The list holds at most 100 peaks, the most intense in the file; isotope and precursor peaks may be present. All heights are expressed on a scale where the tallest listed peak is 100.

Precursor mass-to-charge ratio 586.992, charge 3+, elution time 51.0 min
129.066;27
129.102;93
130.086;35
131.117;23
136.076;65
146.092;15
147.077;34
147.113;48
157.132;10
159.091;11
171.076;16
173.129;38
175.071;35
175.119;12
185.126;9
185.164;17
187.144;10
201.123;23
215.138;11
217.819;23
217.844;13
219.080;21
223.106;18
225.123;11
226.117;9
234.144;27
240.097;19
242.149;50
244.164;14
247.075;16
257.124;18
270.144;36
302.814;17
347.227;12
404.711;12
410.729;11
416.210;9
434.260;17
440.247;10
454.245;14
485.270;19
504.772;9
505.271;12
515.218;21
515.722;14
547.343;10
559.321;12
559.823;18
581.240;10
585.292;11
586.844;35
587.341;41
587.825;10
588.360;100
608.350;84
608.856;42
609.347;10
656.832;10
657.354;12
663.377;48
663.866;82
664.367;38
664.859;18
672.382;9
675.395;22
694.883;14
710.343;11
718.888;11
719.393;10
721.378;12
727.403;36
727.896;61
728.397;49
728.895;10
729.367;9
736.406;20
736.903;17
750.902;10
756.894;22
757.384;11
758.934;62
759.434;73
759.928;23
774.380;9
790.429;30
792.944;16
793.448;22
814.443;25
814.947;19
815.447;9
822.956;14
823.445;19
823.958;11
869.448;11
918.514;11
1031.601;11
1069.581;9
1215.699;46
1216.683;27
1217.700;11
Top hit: SSLQQPSLKDGALSLSK - secure
Mods: none | Chemical formula: C75H131N21O27 | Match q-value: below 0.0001 | Organism: Mus musculus | Measured neutral mass: 1757.954 Da
Peak annotations: 129.066 -> internal GA | 129.102 -> y1-H2O | 130.086 -> y1-NH3 | 147.077 -> a2 | 147.113 -> y1 | 157.132 -> internal AL-CO | 173.129 -> internal SL-CO | 175.071 -> b2 | 185.126 -> internal AL | 201.123 -> internal SL | 226.117 -> internal QP | 234.144 -> y2 | 242.149 -> internal LQ | 257.124 -> internal QQ | 270.144 -> b3-H2O | 347.227 -> y3 | 416.210 -> b4 | 434.260 -> y4 | 485.270 -> b9(2+) | 547.343 -> y5 | 559.823 -> y11(2+) | 608.350 -> y12(2+) | 608.856 -> y12(2+) M+1 | 663.377 -> y13-H2O(2+) | 663.866 -> y13-NH3(2+) | 664.367 -> y13-NH3(2+) M+1 | 672.382 -> y13(2+) | 675.395 -> y7 | 710.343 -> b7-H2O | 727.403 -> y14-H2O(2+) | 727.896 -> y14-NH3(2+) | 728.397 -> y14-NH3(2+) M+1 | 728.895 -> y14-NH3(2+) M+2 | 736.406 -> y14(2+) | 736.903 -> y14(2+) M+1 | 790.429 -> y8 | 792.944 -> y15(2+) | 793.448 -> y15(2+) M+1 | 918.514 -> y9 | 1031.601 -> y10 | 1215.699 -> y12

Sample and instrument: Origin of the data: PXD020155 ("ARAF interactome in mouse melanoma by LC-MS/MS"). The sample was sourced from Mus musculus. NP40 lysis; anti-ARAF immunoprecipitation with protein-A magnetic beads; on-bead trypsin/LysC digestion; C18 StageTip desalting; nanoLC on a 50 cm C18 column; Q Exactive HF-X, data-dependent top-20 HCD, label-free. Conditions of this sample: strain: NRAS-mutated mouse melanoma cells; material: cultured melanoma cells; medium: HAM F-12 with 10% fetal bovine serum; extract: anti-ARAF immunoprecipitation, on-bead tryptic digest. Peptides were produced with trypsin as the protease. Instrument: Q Exactive HF-X (fragmentation by HCD).